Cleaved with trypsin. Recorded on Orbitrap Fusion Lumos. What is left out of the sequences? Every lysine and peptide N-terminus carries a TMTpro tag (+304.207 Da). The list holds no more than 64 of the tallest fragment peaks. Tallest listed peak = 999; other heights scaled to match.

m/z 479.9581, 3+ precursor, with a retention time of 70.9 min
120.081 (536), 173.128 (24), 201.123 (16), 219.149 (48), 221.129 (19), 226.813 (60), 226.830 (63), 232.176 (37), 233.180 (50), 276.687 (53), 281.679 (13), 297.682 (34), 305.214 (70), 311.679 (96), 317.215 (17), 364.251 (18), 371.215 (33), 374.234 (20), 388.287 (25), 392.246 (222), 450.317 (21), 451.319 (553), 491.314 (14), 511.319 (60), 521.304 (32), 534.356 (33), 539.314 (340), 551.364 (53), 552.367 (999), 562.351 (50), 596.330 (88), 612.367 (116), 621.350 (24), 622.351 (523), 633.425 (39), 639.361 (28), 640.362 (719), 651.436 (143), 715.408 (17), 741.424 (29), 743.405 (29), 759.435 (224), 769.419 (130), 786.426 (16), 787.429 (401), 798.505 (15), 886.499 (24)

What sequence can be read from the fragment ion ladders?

Precursor at m/z 479.9581 and 3+, hence neutral mass 1436.852 Da.

The y-ion series, read from the C-terminus, with a start of 19.018 (water plus a proton):
y1 451.319: +432.301 = K(+304.21)
y2 552.367: +101.048 = T
y3 651.436: +99.069 = V
y4 798.505: +147.069 = F
Gap from the last y ion to MH+: 639.35 = an unread stretch

b ions, from the N-terminus, starting at a proton (1.007):
b1 392.246: +391.239 = S with the terminal +304.21
b2 539.314: +147.068 = F
b3 640.362: +101.048 = T
b4 787.429: +147.067 = F
b5 886.499: +99.070 = V
Delta mass, final b ion to full peptide (MH+ minus water): 533.35 = maybe K(+304.21) + T; order not shown

Peptide matched to the spectrum: SFTFVTK, computed mass 1436.852 Da.

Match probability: 0.99
Matched peaks: y(2)+ at 552.367, b(3)+ at 640.362, y(1)+ at 451.319, imm(F) at 120.081, b(3)-H2O+ at 622.351, b(4)+ at 787.429, b(2)+ at 539.314, a(4)+ at 759.435, b(1)+ at 392.246, y(3)+ at 651.436, b(4)-H2O+ at 769.419, a(3)+ at 612.367, cleaved tag at 305.214, a(2)+ at 511.319, y(2)++ at 276.687, y(3)-H2O+ at 633.425, y(2)-H2O+ at 534.356, b(2)-H2O+ at 521.304, b(5)+ at 886.499, internal-VT-CO at 173.128, a(1)+ at 364.251, y(3)-H2O++ at 317.215, internal-VT at 201.123, y(4)+ at 798.505